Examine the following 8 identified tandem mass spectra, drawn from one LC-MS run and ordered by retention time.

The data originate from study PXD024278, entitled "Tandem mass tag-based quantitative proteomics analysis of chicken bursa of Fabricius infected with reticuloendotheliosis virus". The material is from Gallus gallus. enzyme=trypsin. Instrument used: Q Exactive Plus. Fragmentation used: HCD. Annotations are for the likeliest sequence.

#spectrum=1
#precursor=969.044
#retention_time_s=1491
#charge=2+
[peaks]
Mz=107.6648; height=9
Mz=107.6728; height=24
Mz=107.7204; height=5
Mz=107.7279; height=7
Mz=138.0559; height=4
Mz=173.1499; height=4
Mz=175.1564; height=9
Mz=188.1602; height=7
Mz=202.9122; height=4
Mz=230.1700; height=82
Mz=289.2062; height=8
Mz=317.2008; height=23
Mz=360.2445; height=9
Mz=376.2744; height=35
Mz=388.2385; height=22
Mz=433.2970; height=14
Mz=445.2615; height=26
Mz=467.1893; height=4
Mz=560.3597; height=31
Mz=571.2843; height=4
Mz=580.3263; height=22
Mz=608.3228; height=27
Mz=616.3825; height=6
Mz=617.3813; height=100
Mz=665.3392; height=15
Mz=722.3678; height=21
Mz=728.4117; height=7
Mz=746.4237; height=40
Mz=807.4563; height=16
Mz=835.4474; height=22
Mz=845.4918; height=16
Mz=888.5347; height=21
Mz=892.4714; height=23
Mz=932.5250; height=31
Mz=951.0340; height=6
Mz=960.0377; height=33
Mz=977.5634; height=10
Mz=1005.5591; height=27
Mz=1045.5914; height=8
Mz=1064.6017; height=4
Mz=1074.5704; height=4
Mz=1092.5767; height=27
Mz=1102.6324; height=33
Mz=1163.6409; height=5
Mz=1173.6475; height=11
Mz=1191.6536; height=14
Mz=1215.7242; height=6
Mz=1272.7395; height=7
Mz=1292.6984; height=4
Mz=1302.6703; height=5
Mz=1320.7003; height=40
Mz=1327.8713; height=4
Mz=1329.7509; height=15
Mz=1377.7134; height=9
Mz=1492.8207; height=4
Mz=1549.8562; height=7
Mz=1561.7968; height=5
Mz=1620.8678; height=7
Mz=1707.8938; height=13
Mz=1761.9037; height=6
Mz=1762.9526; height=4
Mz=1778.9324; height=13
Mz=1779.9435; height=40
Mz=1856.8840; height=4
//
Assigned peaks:
* 376.2744 = y1
* 560.3597 = y3
* 617.3813 = y4
* 746.4237 = y5
* 845.4918 = y6
* 932.5250 = y7
* 1045.5914 = y8
* 1102.6324 = y9
* 1215.7242 = y10
* 1272.7395 = y11
* 1329.7509 = y12
* 1492.8207 = y13
* 1549.8562 = y14
* 1620.8678 = y15
* 317.2008 = b1
* 388.2385 = b2
* 445.2615 = b3
* 608.3228 = b4
* 665.3392 = b5
* 722.3678 = b6
* 835.4474 = b7
* 892.4714 = b8
* 1005.5591 = b9
* 1092.5767 = b10
* 1191.6536 = b11
* 1320.7003 = b12
* 1377.7134 = b13
* 1561.7968 = b15
* 728.4117 = y5-18
* 1074.5704 = b10-18
* 1173.6475 = b11-18
* 1302.6703 = b12-18
* 289.2062 = a1
* 360.2445 = a2
* 580.3263 = a4
* 807.4563 = a7
* 977.5634 = a9
* 1292.6984 = a12
* 960.0377 = precursor-18^2
* 230.1700 = intact tag
Sequence: [TMT6plex]-SAGYGGLGLSVEGPSK[TMT6plex], 0.99
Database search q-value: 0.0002; Protein's organism: Gallus gallus; Measured neutral mass: 1936.073 Da

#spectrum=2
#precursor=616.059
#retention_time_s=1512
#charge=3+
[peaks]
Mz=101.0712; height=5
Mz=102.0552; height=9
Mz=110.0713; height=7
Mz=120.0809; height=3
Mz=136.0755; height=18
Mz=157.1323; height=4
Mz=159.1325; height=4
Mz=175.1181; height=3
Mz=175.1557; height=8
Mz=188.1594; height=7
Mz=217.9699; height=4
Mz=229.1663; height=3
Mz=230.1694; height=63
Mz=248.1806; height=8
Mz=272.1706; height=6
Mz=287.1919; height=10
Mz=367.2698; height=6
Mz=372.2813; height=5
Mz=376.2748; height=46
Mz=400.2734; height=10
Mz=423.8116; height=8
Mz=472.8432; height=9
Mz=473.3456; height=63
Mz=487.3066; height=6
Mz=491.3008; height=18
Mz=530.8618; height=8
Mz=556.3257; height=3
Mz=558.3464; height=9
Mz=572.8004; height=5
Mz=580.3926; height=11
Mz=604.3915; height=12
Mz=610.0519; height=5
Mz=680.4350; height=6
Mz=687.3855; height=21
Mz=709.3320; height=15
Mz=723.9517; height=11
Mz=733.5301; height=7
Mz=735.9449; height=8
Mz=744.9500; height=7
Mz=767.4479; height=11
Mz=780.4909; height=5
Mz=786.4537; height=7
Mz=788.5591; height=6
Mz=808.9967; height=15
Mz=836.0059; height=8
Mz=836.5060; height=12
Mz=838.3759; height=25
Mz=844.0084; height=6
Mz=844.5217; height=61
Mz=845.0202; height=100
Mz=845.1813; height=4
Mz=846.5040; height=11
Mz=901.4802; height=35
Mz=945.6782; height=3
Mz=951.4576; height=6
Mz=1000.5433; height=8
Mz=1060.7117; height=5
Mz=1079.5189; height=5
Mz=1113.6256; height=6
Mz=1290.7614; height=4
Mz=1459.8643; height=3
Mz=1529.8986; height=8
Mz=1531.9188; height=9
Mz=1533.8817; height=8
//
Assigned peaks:
* 376.2748 = y1
* 733.5301 = y2
* 367.2698 = y2^2
* 423.8116 = y3^2
* 945.6782 = y4
* 473.3456 = y4^2
* 1060.7117 = y5
* 530.8618 = y5^2
* 580.3926 = y6^2
* 680.4350 = y8^2
* 723.9517 = y9^2
* 780.4909 = y10^2
* 287.1919 = b1
* 400.2734 = b2
* 487.3066 = b3
* 558.3464 = b4
* 687.3855 = b5
* 786.4537 = b6
* 901.4802 = b7
* 1000.5433 = b8
* 1113.6256 = b9
* 735.9449 = b10^2
* 372.2813 = a2
* 610.0519 = precursor-18^3
* 102.0552 = imm E
* 230.1694 = intact tag
Sequence: [TMT6plex]-GLSAEVDVLK[TMT6plex]K[TMT6plex], 0.99
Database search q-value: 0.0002; Protein's organism: Gallus gallus; Measured neutral mass: 1845.155 Da
Probable second peptide in the scan: [TMT6plex]-SYNDELQYLDK[TMT6plex] [z=3] - y2 491.3008, b4 709.3320, y4 767.4479, b5 838.3759, b6 951.4576, b7 1079.5189

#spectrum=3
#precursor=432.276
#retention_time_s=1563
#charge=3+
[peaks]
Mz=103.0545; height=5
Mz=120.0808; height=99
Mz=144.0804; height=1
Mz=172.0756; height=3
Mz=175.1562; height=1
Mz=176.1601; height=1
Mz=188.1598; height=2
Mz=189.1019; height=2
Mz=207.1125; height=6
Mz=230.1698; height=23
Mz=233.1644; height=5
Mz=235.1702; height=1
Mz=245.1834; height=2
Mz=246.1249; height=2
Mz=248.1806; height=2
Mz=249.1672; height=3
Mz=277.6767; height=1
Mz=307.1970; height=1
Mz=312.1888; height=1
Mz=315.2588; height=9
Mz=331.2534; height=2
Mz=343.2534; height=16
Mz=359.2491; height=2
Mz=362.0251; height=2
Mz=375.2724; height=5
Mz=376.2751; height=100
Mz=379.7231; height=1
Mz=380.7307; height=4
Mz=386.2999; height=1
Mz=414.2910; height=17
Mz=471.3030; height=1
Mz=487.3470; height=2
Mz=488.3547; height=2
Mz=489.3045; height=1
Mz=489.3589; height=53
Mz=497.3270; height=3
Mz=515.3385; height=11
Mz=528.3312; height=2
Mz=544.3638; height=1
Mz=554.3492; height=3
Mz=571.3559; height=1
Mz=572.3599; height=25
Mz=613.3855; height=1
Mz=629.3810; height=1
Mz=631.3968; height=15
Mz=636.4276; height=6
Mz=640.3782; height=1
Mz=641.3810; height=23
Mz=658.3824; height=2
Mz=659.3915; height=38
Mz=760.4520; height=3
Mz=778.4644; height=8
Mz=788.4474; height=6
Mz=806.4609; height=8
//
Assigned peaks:
* 376.2751 = y1
* 489.3589 = y2
* 245.1834 = y2^2
* 636.4276 = y3
* 343.2534 = b1
* 414.2910 = b2
* 515.3385 = b3
* 572.3599 = b4
* 659.3915 = b5
* 806.4609 = b6
* 359.2491 = y1-17
* 497.3270 = b3-18
* 554.3492 = b4-18
* 641.3810 = b5-18
* 788.4474 = b6-18
* 315.2588 = a1
* 386.2999 = a2
* 487.3470 = a3
* 544.3638 = a4
* 631.3968 = a5
* 778.4644 = a6
* 120.0808 = imm F
* 230.1698 = intact tag
Sequence: [TMT6plex]-IATGSFLK[TMT6plex], 0.99
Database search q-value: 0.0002; Measured neutral mass: 1293.806 Da

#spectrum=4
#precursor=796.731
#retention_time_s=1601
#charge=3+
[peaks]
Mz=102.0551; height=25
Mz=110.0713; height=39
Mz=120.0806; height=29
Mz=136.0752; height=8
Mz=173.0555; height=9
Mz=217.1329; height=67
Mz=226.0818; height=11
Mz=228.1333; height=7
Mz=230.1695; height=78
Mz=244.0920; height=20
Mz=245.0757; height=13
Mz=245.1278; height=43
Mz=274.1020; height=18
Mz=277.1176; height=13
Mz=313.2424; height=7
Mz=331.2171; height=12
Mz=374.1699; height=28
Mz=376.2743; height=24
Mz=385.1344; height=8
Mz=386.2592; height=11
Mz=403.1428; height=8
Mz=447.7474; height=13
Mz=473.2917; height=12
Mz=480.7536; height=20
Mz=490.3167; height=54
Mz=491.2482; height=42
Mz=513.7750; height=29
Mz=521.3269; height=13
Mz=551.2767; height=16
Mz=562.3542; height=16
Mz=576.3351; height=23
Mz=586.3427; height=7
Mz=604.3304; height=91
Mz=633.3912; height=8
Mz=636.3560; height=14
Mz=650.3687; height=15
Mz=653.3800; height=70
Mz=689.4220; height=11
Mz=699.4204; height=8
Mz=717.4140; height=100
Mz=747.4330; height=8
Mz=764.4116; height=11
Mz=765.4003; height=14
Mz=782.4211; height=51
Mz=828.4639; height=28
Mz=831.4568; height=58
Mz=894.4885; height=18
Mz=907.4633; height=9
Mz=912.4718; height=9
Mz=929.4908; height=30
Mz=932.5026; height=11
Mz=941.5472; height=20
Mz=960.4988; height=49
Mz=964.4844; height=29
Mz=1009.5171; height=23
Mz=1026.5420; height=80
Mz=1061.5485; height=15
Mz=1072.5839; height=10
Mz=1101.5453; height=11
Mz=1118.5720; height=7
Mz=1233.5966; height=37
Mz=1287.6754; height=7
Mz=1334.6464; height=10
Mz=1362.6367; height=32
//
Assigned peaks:
* 490.3167 = y2
* 653.3800 = y3
* 782.4211 = y4
* 929.4908 = y5
* 1026.5420 = y6
* 513.7750 = y6^2
* 331.2171 = b1
* 491.2482 = b2
* 604.3304 = b3
* 717.4140 = b4
* 831.4568 = b5
* 960.4988 = b6
* 1061.5485 = b7
* 1118.5720 = b8
* 1233.5966 = b9
* 1362.6367 = b10
* 473.2917 = y2-17
* 636.3560 = y3-17
* 764.4116 = y4-18
* 765.4003 = y4-17
* 912.4718 = y5-17
* 1009.5171 = y6-17
* 1101.5453 = b8-17
* 576.3351 = a3
* 689.4220 = a4
* 932.5026 = a6
* 1334.6464 = a10
* 173.0555 = int GD
* 217.1329 = int PF-28
* 226.0818 = int NE-18
* 228.1333 = int LN
* 244.0920 = int NE
* 245.0757 = int DE
* 245.1278 = int PF
* 274.1020 = int TGD
* 277.1176 = int FE
* 374.1699 = int EPF
* 403.1428 = int ETGD
* 521.3269 = int YK[TMT6plex]
* 650.3687 = int EYK[TMT6plex]
* 894.4885 = int PFEYK[TMT6plex]
* 102.0551 = imm E
* 120.0806 = imm F
* 136.0752 = imm Y
* 230.1695 = intact tag
Sequence: [TMT6plex]-TC[Carbamidomethyl]LLNETGDEPFEYK[TMT6plex]N, 0.99
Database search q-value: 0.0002; Protein's organism: Gallus gallus; Measured neutral mass: 2387.171 Da

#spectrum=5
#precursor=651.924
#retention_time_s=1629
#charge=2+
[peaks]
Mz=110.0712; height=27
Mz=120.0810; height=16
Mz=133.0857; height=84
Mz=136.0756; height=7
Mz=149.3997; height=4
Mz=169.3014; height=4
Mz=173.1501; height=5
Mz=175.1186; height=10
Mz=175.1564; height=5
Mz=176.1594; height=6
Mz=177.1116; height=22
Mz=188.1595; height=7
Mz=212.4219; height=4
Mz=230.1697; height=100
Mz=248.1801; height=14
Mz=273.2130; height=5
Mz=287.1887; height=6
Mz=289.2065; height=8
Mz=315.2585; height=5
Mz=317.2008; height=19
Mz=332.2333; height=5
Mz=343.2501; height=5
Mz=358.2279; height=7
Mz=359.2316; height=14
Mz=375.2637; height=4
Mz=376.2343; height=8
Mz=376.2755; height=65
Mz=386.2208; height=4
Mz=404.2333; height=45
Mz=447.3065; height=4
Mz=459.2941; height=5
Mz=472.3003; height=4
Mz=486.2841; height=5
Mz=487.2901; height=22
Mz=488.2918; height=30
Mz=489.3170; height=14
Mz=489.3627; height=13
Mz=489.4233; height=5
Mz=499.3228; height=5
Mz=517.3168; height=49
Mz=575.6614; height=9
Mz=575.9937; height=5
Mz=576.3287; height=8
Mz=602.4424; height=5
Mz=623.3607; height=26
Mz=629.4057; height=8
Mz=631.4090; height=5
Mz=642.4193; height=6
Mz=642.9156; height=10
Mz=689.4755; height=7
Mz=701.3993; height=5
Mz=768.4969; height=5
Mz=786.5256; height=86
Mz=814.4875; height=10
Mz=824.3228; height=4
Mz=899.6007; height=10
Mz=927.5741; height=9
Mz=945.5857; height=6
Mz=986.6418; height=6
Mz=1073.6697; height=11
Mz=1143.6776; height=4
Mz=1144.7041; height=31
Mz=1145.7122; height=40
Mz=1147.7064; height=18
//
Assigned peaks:
* 376.2755 = y1
* 489.3627 = y2
* 602.4424 = y3
* 689.4755 = y4
* 786.5256 = y5
* 899.6007 = y6
* 986.6418 = y7
* 317.2008 = b1
* 404.2333 = b2
* 517.3168 = b3
* 701.3993 = b5
* 814.4875 = b6
* 927.5741 = b7
* 386.2208 = b2-18
* 289.2065 = a1
* 376.2343 = a2
* 489.3170 = a3
* 642.9156 = precursor-18^2
* 230.1697 = intact tag
Sequence: [TMT6plex]-SSLPSLLK[TMT6plex], 0.85; alternatively [TMT6plex]-SSLPSLIK[TMT6plex], 0.15
The sequence fits with Ile and with Leu.
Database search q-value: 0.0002; Measured neutral mass: 1301.833 Da

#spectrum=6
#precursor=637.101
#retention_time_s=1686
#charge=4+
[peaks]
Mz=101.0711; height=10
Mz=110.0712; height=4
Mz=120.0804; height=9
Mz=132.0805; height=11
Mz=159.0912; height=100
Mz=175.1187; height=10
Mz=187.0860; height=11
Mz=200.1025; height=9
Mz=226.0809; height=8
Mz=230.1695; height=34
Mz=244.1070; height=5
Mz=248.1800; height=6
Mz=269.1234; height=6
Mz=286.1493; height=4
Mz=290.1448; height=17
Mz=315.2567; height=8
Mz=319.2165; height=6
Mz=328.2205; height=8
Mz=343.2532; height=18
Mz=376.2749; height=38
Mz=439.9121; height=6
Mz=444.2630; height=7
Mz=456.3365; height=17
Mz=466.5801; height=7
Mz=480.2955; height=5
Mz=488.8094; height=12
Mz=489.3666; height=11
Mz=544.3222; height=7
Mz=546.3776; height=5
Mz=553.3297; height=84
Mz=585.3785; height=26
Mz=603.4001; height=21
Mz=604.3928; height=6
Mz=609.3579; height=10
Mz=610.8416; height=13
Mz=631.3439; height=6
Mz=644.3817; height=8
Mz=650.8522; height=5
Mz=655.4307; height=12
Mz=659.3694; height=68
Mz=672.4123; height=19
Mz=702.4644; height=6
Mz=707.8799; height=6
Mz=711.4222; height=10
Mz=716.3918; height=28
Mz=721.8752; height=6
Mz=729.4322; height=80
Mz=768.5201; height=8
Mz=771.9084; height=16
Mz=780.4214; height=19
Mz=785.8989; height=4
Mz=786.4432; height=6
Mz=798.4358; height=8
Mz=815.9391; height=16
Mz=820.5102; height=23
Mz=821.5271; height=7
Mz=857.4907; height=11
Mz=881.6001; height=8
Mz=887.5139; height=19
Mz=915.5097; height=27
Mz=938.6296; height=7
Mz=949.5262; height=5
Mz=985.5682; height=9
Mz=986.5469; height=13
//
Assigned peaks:
* 376.2749 = y1
* 820.5102 = y5
* 488.8094 = y6^2
* 553.3297 = y7^2
* 610.8416 = y8^2
* 659.3694 = y9^2
* 439.9121 = y9^3
* 716.3918 = y10^2
* 780.4214 = y11^2
* 815.9391 = y12^2
* 343.2532 = b1
* 456.3365 = b2
* 585.3785 = b3
* 672.4123 = b4
* 729.4322 = b5
* 915.5097 = b6
* 986.5469 = b7
* 480.2955 = y6-17^2
* 544.3222 = y7-18^2
* 650.8522 = y9-17^2
* 707.8799 = y10-17^2
* 771.9084 = y11-17^2
* 711.4222 = b5-18
* 315.2567 = a1
* 887.5139 = a6
* 200.1025 = int AQ
* 244.1070 = int GW
* 286.1493 = int ER
* 101.0711 = imm Q
* 120.0804 = imm F
* 159.0912 = imm W
* 230.1695 = intact tag
Sequence: [TMT6plex]-LIESGWAQNPDERPSFLK[TMT6plex], 0.99
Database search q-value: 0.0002; Protein's organism: Gallus gallus; Measured neutral mass: 2544.375 Da

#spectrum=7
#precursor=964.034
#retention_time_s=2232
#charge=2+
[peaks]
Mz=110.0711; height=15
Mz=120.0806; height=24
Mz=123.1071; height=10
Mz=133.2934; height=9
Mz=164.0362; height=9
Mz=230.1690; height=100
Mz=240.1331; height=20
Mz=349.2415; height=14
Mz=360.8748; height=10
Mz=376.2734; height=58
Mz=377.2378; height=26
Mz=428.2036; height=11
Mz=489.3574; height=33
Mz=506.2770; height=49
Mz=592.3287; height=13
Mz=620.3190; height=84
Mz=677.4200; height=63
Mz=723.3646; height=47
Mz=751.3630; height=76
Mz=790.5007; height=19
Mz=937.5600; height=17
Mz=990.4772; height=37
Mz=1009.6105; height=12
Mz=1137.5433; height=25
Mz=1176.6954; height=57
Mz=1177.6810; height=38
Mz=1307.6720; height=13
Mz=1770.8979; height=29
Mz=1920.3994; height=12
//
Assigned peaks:
* 376.2734 = y1
* 489.3574 = y2
* 677.4200 = y4
* 790.5007 = y5
* 937.5600 = y6
* 1176.6954 = y9
* 377.2378 = b1
* 506.2770 = b2
* 620.3190 = b3
* 751.3630 = b4
* 990.4772 = b7
* 1137.5433 = b8
* 1307.6720 = b10
* 349.2415 = a1
* 592.3287 = a3
* 723.3646 = a4
* 240.1331 = int PAA
* 120.0806 = imm F
* 230.1690 = intact tag
Sequence: [TMT6plex]-FENMPAAFIGMLK[TMT6plex], 0.99
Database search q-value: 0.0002; Measured neutral mass: 1926.053 Da

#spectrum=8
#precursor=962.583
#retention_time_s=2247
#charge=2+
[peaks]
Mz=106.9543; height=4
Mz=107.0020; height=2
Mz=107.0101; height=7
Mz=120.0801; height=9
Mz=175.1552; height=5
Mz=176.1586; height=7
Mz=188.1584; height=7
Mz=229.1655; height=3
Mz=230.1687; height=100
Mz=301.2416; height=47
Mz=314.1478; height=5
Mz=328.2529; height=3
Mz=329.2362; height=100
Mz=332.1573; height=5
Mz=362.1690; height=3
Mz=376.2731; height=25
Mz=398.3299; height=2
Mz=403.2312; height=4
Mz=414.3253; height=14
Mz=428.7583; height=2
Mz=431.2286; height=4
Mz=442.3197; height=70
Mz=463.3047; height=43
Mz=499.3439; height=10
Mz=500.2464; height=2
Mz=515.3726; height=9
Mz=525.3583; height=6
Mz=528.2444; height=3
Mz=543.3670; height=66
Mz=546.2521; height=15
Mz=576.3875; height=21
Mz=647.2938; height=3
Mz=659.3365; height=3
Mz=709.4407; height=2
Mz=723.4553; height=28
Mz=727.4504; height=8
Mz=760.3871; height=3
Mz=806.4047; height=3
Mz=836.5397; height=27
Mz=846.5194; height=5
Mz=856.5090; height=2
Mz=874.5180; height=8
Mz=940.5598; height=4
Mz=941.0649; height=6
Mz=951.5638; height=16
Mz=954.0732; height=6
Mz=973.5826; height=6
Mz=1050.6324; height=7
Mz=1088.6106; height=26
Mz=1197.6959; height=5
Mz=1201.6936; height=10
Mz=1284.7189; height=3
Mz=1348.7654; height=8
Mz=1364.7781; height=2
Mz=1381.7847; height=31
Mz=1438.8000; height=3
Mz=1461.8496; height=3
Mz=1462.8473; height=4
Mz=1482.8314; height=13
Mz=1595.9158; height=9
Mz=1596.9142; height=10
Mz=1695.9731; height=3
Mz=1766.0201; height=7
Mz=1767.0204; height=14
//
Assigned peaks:
* 376.2731 = y1
* 463.3047 = y2
* 576.3875 = y3
* 723.4553 = y4
* 836.5397 = y5
* 951.5638 = y6
* 1050.6324 = y7
* 1197.6959 = y8
* 1381.7847 = y10
* 1482.8314 = y11
* 1595.9158 = y12
* 329.2362 = b1
* 442.3197 = b2
* 543.3670 = b3
* 727.4504 = b5
* 874.5180 = b6
* 973.5826 = b7
* 1088.6106 = b8
* 1201.6936 = b9
* 1348.7654 = b10
* 1461.8496 = b11
* 525.3583 = b3-18
* 709.4407 = b5-18
* 856.5090 = b6-18
* 301.2416 = a1
* 414.3253 = a2
* 515.3726 = a3
* 846.5194 = a6
* 314.1478 = int PSF-18
* 332.1573 = int PSF
* 362.1690 = int FVD
* 431.2286 = int PSFV
* 546.2521 = int PSFVD
* 659.3365 = int PSFVDI
* 120.0801 = imm F
* 230.1687 = intact tag
* 1462.8473 = b11 iso1
* 1596.9142 = y12 iso1
Sequence: [TMT6plex]-VITPSFVDIFISK[TMT6plex], 0.99
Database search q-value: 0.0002; Measured neutral mass: 1923.151 Da